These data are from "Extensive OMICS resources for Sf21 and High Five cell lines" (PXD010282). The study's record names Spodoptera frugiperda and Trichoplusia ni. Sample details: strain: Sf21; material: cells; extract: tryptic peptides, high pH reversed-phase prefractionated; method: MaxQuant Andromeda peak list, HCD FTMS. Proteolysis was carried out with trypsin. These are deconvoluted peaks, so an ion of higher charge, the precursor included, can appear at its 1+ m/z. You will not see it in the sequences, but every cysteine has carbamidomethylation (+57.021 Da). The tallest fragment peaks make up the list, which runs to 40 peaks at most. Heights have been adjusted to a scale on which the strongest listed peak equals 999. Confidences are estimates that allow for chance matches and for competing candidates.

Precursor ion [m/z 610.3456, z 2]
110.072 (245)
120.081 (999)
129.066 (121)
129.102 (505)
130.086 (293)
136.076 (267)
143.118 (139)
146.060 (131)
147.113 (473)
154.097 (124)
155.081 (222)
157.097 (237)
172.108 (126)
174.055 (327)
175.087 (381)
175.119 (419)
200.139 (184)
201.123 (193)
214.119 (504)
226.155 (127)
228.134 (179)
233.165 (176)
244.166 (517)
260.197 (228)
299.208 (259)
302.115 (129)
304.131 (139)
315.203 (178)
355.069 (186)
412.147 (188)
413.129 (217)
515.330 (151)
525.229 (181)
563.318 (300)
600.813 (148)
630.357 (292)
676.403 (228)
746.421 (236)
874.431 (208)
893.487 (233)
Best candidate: VGGLFLQW(kyn)APK [85%]; other [15%]
Modified residues: oxidation to kynurenine on W8 | Precursor error: +0.5 ppm | Bond coverage: 7 of 10 | Residues whose order the peaks leave open: V1-G2, L6-W8
Marked peaks: 120.081 is Imm-F, 129.102 is a2, 130.086 is y1-NH3, 147.113 is y1, 157.097 is b2, 214.119 is b3, 226.155 is y2-H2O, 228.134 is internal GGL, 244.166 is y2, 315.203 is y3, 746.421 is y6, 893.487 is y7